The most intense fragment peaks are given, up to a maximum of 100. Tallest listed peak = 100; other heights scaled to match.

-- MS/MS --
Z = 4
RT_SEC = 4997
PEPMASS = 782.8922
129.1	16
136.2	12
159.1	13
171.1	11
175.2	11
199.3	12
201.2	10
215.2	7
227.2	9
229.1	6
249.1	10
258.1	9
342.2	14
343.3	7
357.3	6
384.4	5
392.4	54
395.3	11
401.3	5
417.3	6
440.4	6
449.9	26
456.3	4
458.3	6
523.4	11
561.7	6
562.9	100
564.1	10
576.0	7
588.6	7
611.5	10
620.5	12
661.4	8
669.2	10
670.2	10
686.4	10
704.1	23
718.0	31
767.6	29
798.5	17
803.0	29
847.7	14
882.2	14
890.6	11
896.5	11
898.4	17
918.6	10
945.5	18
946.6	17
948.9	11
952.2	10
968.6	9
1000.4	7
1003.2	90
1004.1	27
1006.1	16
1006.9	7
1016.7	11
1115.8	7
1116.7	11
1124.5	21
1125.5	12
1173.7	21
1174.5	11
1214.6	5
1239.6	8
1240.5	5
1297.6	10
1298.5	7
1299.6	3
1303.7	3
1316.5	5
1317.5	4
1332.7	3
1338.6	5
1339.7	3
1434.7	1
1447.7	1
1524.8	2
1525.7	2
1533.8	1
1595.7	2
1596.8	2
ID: unidentified
Neutral mass: 3127.540 Da

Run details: The enzyme used for digestion was trypsin. MS instrument: Orbitrap Fusion | fragmentation: HCD. Low-resolution MS/MS; allow 0.5 m/z on fragment masses.